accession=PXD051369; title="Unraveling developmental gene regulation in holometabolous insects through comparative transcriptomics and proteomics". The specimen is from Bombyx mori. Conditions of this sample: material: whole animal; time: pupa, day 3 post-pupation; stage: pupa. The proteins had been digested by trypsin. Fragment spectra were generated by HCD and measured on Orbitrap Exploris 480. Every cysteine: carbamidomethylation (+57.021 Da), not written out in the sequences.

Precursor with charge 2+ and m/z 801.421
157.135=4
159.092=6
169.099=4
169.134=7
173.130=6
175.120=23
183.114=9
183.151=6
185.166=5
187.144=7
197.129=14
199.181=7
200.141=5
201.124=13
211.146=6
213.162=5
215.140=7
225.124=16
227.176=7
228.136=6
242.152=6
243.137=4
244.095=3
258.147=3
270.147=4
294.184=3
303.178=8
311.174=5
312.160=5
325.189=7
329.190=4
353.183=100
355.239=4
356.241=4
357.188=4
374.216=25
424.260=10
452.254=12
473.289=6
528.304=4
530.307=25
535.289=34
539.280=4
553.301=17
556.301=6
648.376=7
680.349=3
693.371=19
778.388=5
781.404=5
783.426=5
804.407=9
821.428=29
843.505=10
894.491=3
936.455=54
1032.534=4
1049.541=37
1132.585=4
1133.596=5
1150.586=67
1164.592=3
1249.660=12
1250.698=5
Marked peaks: int VT-CO at 173.130 | y1 at 175.120 | int VT-H2O at 183.114 | int TL-CO at 187.144 | a2 at 197.129 | int QV-CO at 200.141 | int VT at 201.124 | int TL at 215.140 | b2 at 225.124 | int QV at 228.136 | int LQ at 242.152 | int DQ at 244.095 | y2 at 303.178 | a3 at 325.189 | b3 at 353.183 | y3-NH3 at 357.188 | y3 at 374.216 | a4 at 424.260 | b4 at 452.254 | y4 at 473.289 | y5 at 530.307 | b5-H2O at 535.289 | b5 at 553.301 | b6-H2O at 648.376 | y6 at 693.371 | y7-NH3 at 804.407 | y7 at 821.428 | y8 at 936.455 | y9 at 1049.541 | y10-H2O at 1132.585 | y10-H2O isotope at 1133.596 | y10 at 1150.586 | y11 at 1249.660
Call: (pyro)-QLQVTLDQYGVAQR (99%)
Modified residues: cyclisation to pyroglutamate on the N-terminus
Matched intensity: 80%
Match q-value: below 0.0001
Order not shown by the fragments: Q1-L2